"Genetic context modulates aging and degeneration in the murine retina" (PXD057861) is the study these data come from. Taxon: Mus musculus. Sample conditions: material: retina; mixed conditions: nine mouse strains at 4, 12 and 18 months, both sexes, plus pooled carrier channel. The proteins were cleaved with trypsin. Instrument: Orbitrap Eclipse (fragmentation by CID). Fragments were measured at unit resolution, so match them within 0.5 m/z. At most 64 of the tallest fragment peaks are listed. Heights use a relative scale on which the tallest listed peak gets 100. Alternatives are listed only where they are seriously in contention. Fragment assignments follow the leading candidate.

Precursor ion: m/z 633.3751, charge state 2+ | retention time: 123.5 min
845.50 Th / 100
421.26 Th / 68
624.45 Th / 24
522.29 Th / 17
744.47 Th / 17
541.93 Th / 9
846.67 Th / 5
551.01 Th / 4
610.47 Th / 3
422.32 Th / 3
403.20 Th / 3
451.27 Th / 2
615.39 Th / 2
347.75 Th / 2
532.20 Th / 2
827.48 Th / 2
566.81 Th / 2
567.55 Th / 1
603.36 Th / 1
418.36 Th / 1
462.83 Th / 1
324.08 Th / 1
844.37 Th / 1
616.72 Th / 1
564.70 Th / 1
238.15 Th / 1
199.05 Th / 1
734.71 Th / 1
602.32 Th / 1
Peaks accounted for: 403.20 [y4-H2O], 421.26 [y4], 422.32 [y4 13C], 522.29 [y5], 624.45 [precursor-H2O++], 744.47 [b4], 845.50 [b5], 846.67 [b5 13C]
Proposed peptide: (tmtpro)-LNVLTPTGF
Match confidence: secure
Competing matches: n/a
PTMs: a TMTpro tag on the N-terminus
Monoisotopic mass: 1264.7352 Da
Precursor error: +0.4 ppm
Specificity: one end was not made by the enzyme